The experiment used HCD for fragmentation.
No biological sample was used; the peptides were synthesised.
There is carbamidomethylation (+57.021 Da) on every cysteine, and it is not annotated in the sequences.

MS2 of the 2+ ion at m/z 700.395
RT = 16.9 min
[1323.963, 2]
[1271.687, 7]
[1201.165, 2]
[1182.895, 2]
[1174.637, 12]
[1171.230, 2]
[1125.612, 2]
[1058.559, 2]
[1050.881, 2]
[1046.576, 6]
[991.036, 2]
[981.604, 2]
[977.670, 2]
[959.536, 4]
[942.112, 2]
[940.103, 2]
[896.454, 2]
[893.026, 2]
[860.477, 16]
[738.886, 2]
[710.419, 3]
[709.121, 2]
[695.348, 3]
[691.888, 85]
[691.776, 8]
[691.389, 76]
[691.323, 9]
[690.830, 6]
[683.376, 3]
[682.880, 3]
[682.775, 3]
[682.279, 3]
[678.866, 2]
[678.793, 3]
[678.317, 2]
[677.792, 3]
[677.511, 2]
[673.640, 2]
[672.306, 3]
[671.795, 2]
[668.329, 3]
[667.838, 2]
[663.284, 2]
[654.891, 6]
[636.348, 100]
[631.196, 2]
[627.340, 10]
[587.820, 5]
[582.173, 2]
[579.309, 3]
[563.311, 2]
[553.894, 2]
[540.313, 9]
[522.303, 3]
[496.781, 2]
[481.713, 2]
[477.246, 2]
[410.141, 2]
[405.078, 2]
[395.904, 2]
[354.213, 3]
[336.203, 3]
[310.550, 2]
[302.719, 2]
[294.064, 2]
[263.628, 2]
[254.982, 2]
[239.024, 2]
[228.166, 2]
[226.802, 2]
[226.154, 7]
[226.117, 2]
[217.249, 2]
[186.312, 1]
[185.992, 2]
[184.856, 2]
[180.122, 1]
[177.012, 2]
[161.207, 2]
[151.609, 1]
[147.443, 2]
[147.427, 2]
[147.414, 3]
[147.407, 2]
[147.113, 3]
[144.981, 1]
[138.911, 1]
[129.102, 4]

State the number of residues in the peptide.
12 residues in total.

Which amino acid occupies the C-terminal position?
Lysine, K.

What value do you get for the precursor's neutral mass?
First m/z − 1.00728, then × 2: 1398.775 Da.

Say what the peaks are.
147.113: y1
860.477: y7
959.536: y8
1046.576: y9
1174.637: y10
587.820: y10^2+
1271.687: y11
636.348: y11^2+
226.154: b2
354.213: b3
540.313: b5
710.419: b7
1125.612: b10
563.311: b10^2+
627.340: b11^2+
129.102: y1-18
579.309: y10-17^2+
336.203: b3-18
522.303: b5-18
691.389: precursor-18^2+
691.888: precursor-17^2+
226.117: int. PQ

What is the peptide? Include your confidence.
KPQSVGICVRQK
Conf.: almost certain, 99%